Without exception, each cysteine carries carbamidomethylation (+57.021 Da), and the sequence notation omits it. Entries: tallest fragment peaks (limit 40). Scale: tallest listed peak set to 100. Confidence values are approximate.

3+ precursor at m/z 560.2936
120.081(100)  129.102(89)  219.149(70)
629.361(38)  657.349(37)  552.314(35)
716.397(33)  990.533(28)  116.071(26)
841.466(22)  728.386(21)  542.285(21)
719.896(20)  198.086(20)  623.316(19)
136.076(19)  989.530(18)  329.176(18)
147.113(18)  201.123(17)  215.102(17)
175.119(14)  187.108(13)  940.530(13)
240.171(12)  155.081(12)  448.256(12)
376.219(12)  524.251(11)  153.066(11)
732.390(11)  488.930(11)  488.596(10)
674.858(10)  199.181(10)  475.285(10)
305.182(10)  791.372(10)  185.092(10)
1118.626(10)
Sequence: GSAPSGPGGAVLAPHGLHP
Estimated confidence: very likely, 90%
Molecular formula: C74H115N23O22
Calculated monoisotopic mass: 1677.8587 Da
Precursor mass error: +0.2 ppm
Source protein: Integral membrane protein (FRAAL6563, Q0RBJ8)
Position in protein: 152-170
Taxon: Frankia alni
Neutral mass: 1677.859 Da
Assignments:
120.081(100) [?]  129.102(89) [?]  219.149(70) [?]
629.361(38) [?]  657.349(37) [y6]  552.314(35) [?]
716.397(33) [?]  990.533(28) [?]  116.071(26) [y1]
841.466(22) [y8]  728.386(21) [y7]  542.285(21) [?]
719.896(20) [?]  198.086(20) [b3-18]  623.316(19) [?]
136.076(19) [?]  989.530(18) [?]  329.176(18) [y6^2+]
147.113(18) [?]  201.123(17) [?]  215.102(17) [?]
175.119(14) [?]  187.108(13) [?]  940.530(13) [y9]
240.171(12) [?]  155.081(12) [?]  448.256(12) [?]
376.219(12) [?]  524.251(11) [?]  153.066(11) [?]
732.390(11) [y16^2+]  488.930(11) [y16^3+ M+1]  488.596(10) [y16^3+]
674.858(10) [y15-18^2+]  199.181(10) [?]  475.285(10) [?]
305.182(10) [?]  791.372(10) [?]  185.092(10) [?]
1118.626(10) [?]

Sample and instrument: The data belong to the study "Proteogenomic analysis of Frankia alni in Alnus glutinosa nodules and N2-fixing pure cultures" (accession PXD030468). The analysed material came from Frankia alni. Sample details: strain: ACN14a. The proteins were cleaved with trypsin. Which instrument? Q Exactive HF.